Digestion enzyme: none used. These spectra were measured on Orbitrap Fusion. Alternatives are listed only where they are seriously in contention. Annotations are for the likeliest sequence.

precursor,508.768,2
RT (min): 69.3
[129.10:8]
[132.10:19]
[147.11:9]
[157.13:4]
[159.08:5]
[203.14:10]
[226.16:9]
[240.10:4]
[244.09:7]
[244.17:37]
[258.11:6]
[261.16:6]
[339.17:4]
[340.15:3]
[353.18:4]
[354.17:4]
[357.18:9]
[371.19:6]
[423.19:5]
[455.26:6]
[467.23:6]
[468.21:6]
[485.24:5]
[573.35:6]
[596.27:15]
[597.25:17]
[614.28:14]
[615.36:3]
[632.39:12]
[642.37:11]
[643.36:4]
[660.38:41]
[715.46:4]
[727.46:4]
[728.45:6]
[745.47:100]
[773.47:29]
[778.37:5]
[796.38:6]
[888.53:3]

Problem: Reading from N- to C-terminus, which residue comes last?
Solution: L/I, leucine or isoleucine.

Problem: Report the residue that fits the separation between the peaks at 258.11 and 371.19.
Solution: Here the gap is 113.08, a match for leucine or isoleucine (L/I) with its residue mass of 113.08.

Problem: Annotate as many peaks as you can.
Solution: 132.10 y1; 203.14 y2; 240.10 b2-H2O; 258.11 b2; 339.17 int. ELN-H2O; 353.18 b3-H2O; 354.17 b3-NH3; 357.18 int. ELN; 371.19 b3; 467.23 b4-H2O; 468.21 b4-NH3; 485.24 b4; 596.27 b5-H2O; 597.25 b5-NH3; 614.28 b5; 796.38 b7-H2O

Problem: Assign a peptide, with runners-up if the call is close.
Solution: QELNELSAI
Confidence: 99%
Runners-up: -

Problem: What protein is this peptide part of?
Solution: Short transient receptor potential channel 4-associated protein (TRPC4AP, Q8TEL6), residues 479 to 487.

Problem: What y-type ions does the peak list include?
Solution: y1 and y2.

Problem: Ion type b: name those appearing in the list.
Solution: b2, b3, b4 and b5.

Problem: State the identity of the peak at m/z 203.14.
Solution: m/z 203.14 = y2; the last 2 residues (AI), charge 1+.